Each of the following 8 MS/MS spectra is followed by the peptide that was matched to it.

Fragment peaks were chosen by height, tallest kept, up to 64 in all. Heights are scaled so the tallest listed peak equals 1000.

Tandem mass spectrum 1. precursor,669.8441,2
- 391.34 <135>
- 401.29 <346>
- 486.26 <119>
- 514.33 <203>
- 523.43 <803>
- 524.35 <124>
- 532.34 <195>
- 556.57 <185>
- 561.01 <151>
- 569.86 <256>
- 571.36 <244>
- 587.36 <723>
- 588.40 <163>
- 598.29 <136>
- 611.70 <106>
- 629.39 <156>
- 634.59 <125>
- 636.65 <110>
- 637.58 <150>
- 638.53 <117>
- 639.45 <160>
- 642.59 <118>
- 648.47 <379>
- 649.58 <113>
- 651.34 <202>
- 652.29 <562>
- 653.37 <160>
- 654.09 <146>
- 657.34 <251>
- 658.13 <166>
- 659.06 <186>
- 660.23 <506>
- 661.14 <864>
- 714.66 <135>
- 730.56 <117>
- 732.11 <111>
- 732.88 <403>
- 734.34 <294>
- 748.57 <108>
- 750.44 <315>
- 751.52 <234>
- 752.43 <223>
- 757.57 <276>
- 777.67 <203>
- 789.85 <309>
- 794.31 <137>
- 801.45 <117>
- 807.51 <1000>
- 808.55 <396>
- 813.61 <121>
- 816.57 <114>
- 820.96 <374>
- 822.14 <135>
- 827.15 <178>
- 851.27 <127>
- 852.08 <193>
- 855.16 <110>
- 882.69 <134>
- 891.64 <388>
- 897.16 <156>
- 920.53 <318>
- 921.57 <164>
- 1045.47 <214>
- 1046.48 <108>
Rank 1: EAAM[+15.9949]IGYPVMIK
Confidence: very high, 99%
Annotation:
391.34,y3 +MIK
587.36,y5 +PV
750.44,y6 +Y
807.51,y7 +G
920.53,y8 +I
569.86,y10++ +AM[+15.9949]
532.34,b5
514.33,b5-H2O
571.36,b6-H2O
734.34,b7-H2O
661.14,precursor-H2O++
588.40,y5 13C
808.55,y7 13C
921.57,y8 13C

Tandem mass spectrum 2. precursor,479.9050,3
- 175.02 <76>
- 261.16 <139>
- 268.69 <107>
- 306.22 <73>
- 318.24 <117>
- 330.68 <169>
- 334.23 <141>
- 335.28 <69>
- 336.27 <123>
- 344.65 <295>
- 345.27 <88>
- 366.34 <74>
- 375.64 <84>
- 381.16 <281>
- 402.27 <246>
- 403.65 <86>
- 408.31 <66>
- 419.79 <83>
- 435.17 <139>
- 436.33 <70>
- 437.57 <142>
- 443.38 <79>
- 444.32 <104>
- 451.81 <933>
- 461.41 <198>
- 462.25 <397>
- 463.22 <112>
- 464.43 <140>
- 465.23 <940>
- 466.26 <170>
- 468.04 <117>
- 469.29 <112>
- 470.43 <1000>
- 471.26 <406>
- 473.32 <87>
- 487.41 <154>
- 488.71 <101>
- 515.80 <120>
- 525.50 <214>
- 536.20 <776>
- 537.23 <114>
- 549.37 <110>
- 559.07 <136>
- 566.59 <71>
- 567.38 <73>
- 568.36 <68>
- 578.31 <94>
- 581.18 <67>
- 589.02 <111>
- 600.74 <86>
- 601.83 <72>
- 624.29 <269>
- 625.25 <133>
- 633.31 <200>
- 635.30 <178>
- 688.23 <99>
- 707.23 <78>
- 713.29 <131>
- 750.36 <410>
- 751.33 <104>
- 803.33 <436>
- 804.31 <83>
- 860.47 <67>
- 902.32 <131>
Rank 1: IFSNPEDVAGFGGK
Confidence: very high, 99%
Annotation:
408.31,y4
465.23,y5 +G
536.20,y6 +A
635.30,y7 +V
318.24,y7++
750.36,y8 +D
375.64,y8++
488.71,y10++ +PE
462.25,b4
688.23,b6 +PE
803.33,b7 +D
402.27,b7++
902.32,b8 +V
451.81,b8++
487.41,b9++ +A
515.80,b10++ +G
261.16,y3 or b2
463.22,b4 13C
466.26,y5 13C
537.23,y6 13C
751.33,y8 13C
804.31,b7 13C

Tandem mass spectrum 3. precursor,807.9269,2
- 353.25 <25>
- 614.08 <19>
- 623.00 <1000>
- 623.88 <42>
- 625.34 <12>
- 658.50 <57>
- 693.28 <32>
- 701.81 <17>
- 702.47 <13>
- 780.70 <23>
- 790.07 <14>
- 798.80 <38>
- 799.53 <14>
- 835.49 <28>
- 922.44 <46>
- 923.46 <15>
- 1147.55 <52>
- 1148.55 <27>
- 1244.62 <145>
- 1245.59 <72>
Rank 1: VLSAPPGASPLSFSER
Confidence: high, 90%
Annotation:
625.34,y5
835.49,y7 +PL
922.44,y8 +S
1147.55,y11 +PGA
1244.62,y12 +P
623.00,y12++
658.50,y13++ +A
693.28,b8
353.25,b4-H2O
798.80,precursor-H2O++
923.46,y8 13C
1148.55,y11 13C
1245.59,y12 13C

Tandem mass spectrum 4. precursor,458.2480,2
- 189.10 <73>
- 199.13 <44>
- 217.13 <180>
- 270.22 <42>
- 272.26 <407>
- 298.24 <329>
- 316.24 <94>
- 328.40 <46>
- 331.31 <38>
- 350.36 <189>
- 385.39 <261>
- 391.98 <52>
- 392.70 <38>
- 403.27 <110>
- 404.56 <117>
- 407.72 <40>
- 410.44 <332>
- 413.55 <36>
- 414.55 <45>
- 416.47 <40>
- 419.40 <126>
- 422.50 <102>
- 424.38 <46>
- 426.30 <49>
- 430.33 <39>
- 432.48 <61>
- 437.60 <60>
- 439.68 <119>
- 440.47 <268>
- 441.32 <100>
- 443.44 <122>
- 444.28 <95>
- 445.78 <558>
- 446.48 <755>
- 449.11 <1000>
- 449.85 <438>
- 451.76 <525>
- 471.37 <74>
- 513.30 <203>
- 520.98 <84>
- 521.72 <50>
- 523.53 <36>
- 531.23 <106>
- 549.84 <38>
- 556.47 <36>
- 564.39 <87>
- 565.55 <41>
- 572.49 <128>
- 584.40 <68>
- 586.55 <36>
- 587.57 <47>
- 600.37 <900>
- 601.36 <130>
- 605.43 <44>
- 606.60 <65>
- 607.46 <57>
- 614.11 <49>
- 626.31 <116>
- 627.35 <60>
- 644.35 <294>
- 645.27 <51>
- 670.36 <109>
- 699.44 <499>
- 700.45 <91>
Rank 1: DTVSQIPR
Confidence: very high, 99%
Annotation:
272.26,y2 +PR
385.39,y3 +I
600.37,y5 +SQ
699.44,y6 +V
350.36,y6++
217.13,b2 +DT
316.24,b3 +V
403.27,b4 +S
531.23,b5 +Q
644.35,b6 +I
199.13,b2-H2O
298.24,b3-H2O
626.31,b6-H2O
189.10,a2
513.30,y4 or b5-H2O
449.11,precursor-H2O++
601.36,y5 13C
645.27,b6 13C
700.45,y6 13C

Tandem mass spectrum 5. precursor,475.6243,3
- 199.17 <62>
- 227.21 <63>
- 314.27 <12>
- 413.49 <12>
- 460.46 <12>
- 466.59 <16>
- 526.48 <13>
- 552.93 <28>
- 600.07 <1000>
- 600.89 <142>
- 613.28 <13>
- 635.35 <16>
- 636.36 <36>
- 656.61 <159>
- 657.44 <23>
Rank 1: ILFRPVVNELPK
Confidence: high, 90%
Annotation:
600.07,y10++
656.61,y11++ +L
227.21,b2 +IL
199.17,a2

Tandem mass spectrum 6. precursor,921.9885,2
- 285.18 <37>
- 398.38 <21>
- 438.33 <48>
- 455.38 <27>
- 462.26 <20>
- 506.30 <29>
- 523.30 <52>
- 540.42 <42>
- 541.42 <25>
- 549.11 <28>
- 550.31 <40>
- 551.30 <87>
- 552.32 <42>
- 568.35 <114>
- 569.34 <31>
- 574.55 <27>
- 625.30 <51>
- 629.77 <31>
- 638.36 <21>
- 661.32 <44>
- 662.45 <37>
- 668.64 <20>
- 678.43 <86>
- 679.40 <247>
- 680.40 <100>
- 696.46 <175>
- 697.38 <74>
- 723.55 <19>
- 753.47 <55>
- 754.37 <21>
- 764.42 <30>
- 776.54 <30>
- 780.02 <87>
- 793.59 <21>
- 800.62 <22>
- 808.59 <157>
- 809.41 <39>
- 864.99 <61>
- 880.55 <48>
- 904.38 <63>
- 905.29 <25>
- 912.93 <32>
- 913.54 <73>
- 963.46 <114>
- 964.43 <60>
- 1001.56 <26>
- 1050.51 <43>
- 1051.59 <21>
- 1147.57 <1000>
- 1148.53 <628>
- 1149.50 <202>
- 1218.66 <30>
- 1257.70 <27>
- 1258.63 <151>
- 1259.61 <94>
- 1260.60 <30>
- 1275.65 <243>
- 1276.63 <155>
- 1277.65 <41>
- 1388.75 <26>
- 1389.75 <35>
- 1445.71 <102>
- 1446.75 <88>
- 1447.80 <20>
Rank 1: NLGLGIQPSPIQYDATR
Confidence: very high, 99%
Annotation:
462.26,y4
625.30,y5 +Y
753.47,y6 +Q
963.46,y8 +PI
1050.51,y9 +S
1147.57,y10 +P
1275.65,y11 +Q
638.36,y11++
1388.75,y12 +I
1445.71,y13 +G
780.02,y14++ +L
808.59,y15++ +G
864.99,y16++ +L
285.18,b3 +NLG
398.38,b4 +L
455.38,b5 +G
568.35,b6 +I
696.46,b7 +Q
793.59,b8 +P
880.55,b9 +S
1218.66,b12 +PIQ
1257.70,y11-H2O
1258.63,y11-NH3
438.33,b5-NH3
550.31,b6-H2O
551.30,b6-NH3
678.43,b7-H2O
679.40,b7-NH3
776.54,b8-NH3
540.42,a6
552.32,b6-NH3 13C
569.34,b6 13C
680.40,b7-NH3 13C
697.38,b7 13C
754.37,y6 13C
964.43,y8 13C
1051.59,y9 13C
1148.53,y10 13C
1259.61,y11-NH3 13C
1276.63,y11 13C
1446.75,y13 13C

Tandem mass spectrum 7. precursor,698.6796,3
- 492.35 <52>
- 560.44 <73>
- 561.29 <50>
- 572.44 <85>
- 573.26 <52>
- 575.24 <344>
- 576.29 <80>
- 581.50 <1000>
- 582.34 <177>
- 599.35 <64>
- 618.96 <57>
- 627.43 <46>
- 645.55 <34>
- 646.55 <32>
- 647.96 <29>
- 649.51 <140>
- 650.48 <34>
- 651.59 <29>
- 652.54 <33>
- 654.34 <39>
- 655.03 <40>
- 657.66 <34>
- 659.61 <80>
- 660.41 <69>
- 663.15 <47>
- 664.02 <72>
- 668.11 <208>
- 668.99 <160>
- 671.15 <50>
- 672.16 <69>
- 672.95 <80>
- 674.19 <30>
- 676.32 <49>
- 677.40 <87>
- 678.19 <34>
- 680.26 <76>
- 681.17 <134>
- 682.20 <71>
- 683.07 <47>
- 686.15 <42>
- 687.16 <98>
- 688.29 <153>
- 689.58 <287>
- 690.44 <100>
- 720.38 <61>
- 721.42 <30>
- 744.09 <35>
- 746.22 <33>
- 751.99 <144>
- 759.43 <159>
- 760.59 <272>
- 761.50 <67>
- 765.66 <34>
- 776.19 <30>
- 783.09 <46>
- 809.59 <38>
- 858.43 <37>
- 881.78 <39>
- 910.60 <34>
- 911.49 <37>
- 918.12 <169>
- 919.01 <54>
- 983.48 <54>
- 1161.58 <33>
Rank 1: MQGNVSHPDVGNVALPGVM[+15.9949]R
Confidence: high, 90%
Annotation:
575.24,y5
688.29,y6 +L
759.43,y7 +A
858.43,y8 +V
918.12,y18++
668.11,b13++
760.59,b15++ +AL
576.29,y5 13C

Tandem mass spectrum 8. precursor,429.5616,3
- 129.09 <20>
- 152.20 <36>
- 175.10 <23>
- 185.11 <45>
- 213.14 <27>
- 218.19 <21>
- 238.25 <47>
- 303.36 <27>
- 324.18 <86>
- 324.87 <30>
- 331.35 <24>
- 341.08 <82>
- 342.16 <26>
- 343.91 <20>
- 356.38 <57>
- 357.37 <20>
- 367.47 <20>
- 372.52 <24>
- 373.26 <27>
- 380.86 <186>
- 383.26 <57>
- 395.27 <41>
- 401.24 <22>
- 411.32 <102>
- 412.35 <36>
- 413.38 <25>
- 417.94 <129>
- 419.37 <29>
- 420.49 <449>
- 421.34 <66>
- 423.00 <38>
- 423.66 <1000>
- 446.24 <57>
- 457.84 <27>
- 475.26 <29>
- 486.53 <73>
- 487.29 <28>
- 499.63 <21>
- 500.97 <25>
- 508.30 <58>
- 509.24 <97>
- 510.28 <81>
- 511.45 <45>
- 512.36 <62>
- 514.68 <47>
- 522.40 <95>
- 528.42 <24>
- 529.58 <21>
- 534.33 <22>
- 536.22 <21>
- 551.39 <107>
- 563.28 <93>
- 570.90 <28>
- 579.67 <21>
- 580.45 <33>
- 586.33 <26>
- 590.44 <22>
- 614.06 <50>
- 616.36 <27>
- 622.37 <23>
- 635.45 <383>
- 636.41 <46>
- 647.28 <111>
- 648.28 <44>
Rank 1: QDAIVIGDGDRK
Confidence: very high, 99%
Annotation:
303.36,y2 +RK
475.26,y4 +GD
647.28,y6 +GD
324.18,y6++
380.86,y7++ +I
522.40,y10++ +AIV
411.32,b4-NH3
509.24,b5-H2O
423.66,precursor-H2O+++
412.35,b4-NH3 13C
648.28,y6 13C

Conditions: Biological source: Magallana gigas. Conditions of this sample: material: gill mitochondria; extract: phosphoprotein-enriched mitochondrial proteins. Protein digestion was performed with trypsin. Fragments were measured at unit resolution, so match them within 0.5 m/z.